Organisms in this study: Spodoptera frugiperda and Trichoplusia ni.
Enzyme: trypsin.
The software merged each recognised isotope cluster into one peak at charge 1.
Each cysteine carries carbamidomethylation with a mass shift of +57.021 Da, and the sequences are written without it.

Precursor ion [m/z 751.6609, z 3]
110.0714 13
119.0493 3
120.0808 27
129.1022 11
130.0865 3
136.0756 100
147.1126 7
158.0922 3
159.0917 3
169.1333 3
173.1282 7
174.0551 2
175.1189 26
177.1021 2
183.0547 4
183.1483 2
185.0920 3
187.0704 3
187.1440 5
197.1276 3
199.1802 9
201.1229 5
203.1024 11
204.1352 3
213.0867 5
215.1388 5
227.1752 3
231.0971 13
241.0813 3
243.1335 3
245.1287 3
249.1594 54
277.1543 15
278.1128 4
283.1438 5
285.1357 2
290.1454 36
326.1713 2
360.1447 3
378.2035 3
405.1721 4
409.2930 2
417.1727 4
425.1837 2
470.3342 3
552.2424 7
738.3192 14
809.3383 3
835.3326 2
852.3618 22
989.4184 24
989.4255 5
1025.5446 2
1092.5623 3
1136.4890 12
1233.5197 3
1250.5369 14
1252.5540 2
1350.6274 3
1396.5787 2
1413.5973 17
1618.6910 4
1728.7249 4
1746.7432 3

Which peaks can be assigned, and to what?
ion	m/z
y1 +R	175.1189
y2 +D	290.1454
y3 +D	405.1721
y4 +F	552.2424
y5 +W	738.3192
y6 +N	852.3618
y7 +H	989.4255
y8 +F	1136.4890
y9 +N	1250.5369
y10 +Y	1413.5973
y13 +EGF	1746.7432
b2 +YL	277.1543
b3 +T	378.2035
y1-17	158.0922
y6-17	835.3326
y10-17	1396.5787
y13-18	1728.7249
a2	249.1594
internal EG	187.0704
internal LT-28	187.1440
internal LT-18	197.1276
internal TE-28	203.1024
internal TE-18	213.0867
internal LT	215.1388
internal TE	231.0971
internal YN	278.1128
internal FH	285.1357
internal FYN	425.1837
immonium H	110.0714
immonium F	120.0808
immonium Y	136.0756
immonium W	159.0917

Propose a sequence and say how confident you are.
- YLTEEGFYNFHNWFDDR: 99%

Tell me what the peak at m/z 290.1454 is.
Peak at m/z 290.1454, assigned y2: the last 2 residues (DR), charge 1+.

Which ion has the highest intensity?
Ion immonium Y is the peak at m/z 136.0756: the immonium ion of tyrosine.

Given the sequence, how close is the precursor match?
Calc. m/z 751.6606, error +0.4 ppm.

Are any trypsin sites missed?
There are none.